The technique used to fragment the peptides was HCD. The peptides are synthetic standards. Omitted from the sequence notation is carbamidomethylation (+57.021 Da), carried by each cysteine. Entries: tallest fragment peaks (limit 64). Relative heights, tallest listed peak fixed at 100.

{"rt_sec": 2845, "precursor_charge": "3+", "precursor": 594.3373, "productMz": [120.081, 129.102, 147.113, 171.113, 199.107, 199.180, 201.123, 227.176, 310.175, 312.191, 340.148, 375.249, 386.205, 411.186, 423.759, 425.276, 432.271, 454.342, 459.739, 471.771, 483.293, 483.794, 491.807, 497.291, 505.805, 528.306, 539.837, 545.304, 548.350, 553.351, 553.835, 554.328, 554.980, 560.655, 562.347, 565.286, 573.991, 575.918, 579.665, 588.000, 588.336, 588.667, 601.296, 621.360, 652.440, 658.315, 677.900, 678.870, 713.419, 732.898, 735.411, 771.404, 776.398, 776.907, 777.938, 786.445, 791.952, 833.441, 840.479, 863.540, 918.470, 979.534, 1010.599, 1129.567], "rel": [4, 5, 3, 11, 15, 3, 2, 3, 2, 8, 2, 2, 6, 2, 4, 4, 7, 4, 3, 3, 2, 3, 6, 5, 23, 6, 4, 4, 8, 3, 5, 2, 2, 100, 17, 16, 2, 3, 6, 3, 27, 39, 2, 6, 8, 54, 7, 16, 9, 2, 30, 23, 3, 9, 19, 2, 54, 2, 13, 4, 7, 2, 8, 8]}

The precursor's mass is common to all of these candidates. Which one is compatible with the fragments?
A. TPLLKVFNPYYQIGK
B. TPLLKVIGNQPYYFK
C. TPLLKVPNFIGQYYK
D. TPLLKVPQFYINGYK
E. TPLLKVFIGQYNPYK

C
Matched b and y ions: 16 for A, 11 for B, 24 for C, 13 for D and 12 for E.

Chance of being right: 99%
Annotation: [(120.081, "imm. F"), (129.102, "y1-H2O"), (147.113, "y1"), (171.113, "a2"), (199.107, "b2"), (199.180, "LL-CO internal"), (227.176, "LL internal"), (310.175, "y2"), (312.191, "b3"), (375.249, "b7++"), (386.205, "y6++"), (423.759, "b8-NH3++"), (425.276, "b4"), (432.271, "b8++"), (454.342, "LLKV internal"), (459.739, "y7++"), (497.291, "b9-NH3++"), (505.805, "b9++"), (528.306, "y13+++"), (553.835, "b10-NH3++"), (560.655, "y14+++"), (562.347, "b10++"), (565.286, "y9++"), (588.336, "precursor-H2O+++"), (588.667, "precursor-NH3+++"), (601.296, "y4"), (652.440, "b6"), (658.315, "y5"), (678.870, "y11++"), (735.411, "y12++"), (771.404, "y6"), (791.952, "y13++"), (840.479, "y14++"), (863.540, "b8"), (918.470, "y7"), (1010.599, "b9"), (1129.567, "y9")]